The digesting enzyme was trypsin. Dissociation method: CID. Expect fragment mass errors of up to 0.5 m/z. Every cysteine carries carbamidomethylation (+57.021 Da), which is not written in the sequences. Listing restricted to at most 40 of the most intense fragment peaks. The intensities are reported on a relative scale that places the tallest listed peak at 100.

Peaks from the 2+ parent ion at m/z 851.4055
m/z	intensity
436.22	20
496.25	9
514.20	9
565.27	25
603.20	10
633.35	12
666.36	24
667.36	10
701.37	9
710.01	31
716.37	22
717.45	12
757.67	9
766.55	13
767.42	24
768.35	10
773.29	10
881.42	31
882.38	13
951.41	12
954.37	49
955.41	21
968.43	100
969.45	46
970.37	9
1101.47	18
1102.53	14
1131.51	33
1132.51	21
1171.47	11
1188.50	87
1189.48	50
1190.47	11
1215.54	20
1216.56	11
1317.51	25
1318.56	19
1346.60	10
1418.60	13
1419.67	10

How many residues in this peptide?
Length: 15 residues.

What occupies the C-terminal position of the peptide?
Arginine (R)

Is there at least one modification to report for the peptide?
None.

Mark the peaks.
436.22 -> y3, 565.27 -> y4, 666.36 -> y5, 767.42 -> y6, 881.42 -> y7, 968.43 -> y8, 1131.51 -> y9, 1188.50 -> y10, 1317.51 -> y11, 1418.60 -> y12, 710.01 -> y12²⁺, 766.55 -> y13²⁺, 514.20 -> b5, 951.41 -> y8-NH3, 1171.47 -> y10-NH3, 496.25 -> b5-H2O, 716.37 -> b7-H2O, 667.36 -> y5 M+1, 717.45 -> b7-H2O M+1, 768.35 -> y6 M+1, 882.38 -> y7 M+1, 969.45 -> y8 M+1, 1132.51 -> y9 M+1, 1189.48 -> y10 M+1, 1318.56 -> y11 M+1, 1419.67 -> y12 M+1

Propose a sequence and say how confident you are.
{"LGITEGYSNTTEFNR": 0.99}

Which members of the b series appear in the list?
b5.